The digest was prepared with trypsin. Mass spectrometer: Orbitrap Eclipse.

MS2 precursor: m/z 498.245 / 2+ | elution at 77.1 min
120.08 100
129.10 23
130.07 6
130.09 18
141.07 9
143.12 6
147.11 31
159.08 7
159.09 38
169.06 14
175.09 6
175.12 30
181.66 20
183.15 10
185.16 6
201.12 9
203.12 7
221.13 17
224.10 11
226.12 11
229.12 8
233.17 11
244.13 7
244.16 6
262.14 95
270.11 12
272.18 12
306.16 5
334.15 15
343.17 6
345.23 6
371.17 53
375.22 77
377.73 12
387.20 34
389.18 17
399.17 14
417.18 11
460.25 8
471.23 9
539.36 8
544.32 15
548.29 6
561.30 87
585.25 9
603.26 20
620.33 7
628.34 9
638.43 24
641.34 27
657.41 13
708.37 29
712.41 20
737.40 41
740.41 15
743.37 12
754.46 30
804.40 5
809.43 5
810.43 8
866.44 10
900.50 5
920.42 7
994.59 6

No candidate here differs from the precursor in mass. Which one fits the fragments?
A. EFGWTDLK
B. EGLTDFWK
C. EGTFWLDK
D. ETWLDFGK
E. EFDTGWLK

Option C: EGTFWLDK. The matched b and y ions number 3 for A, 3 for B, 7 for C, 3 for D and 2 for E.

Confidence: almost certain, 99%
Annotated peaks: 120.08 [imm F]; 129.10 [y1-H2O]; 130.09 [y1-NH3]; 147.11 [y1]; 159.08 [a2]; 159.09 [imm W]; 169.06 [b2-H2O]; 201.12 [int LD-CO]; 229.12 [int LD]; 244.13 [y2-H2O]; 262.14 [y2]; 270.11 [b3-H2O]; 306.16 [int FW-CO]; 334.15 [int FW]; 375.22 [y3]; 548.29 [int TFWL]; 561.30 [y4]; 603.26 [b5-H2O]; 708.37 [y5]; 809.43 [y6]; 866.44 [y7]
Likely also present: RADQLGVPLAQIGR, 3+, precursor 498.62. Ions: 175.12 [y1]; 343.17 [b3]; 345.23 [y3]; 471.23 [b4]; 544.32 [y5]; 641.34 [b6]; 740.41 [b7]; 754.46 [y7]